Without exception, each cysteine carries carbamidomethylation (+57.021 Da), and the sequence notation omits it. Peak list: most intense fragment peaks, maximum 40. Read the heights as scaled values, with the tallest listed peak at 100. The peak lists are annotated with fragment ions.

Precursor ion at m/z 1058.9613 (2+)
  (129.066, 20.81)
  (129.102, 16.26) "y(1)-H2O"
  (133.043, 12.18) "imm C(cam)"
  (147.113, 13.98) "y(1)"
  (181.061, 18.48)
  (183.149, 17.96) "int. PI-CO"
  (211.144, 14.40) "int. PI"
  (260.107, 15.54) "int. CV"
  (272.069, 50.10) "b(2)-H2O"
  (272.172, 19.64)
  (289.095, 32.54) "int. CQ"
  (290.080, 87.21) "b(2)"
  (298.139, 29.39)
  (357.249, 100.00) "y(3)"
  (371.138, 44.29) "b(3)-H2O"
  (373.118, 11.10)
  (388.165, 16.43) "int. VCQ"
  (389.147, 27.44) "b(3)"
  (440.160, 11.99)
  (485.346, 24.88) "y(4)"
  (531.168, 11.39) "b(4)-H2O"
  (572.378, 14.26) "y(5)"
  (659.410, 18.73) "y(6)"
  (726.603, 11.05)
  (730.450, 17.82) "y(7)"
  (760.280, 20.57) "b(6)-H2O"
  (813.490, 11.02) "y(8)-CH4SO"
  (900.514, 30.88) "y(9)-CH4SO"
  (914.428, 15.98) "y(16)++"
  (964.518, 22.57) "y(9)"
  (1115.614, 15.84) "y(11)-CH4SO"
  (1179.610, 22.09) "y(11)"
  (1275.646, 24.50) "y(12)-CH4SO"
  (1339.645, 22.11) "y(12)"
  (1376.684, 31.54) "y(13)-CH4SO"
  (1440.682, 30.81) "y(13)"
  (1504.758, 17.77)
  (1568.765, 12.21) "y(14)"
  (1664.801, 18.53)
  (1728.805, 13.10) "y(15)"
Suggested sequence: ECVCQTCSQSM[Oxidation]ASSKPIK (near certain, 99%)
PTMs: oxidation on M11; Elemental formula: C82H141N25O32S4; Theoretical neutral mass: 2115.9057 Da; Precursor mass error: +1.1 ppm; Intensity explained: 84%; Source protein: Actin-binding LIM protein 3 (ABLIM3, O94929); Protein positions: 127-144; Neutral mass: 2115.908 Da; Residues whose order the peaks leave open: E1-C2, S8-Q9, S10-M11, P16-I17

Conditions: The origin of the sample is Homo sapiens. Sample conditions: clinical group: histologically normal; time: fetal; material: heart; extract: basic reversed-phase peptide fractionation; method: basic reversed-phase fractionation, LTQ Orbitrap Elite; fraction: 06. The digestion used trypsin. For these spectra the fragmentation method was HCD.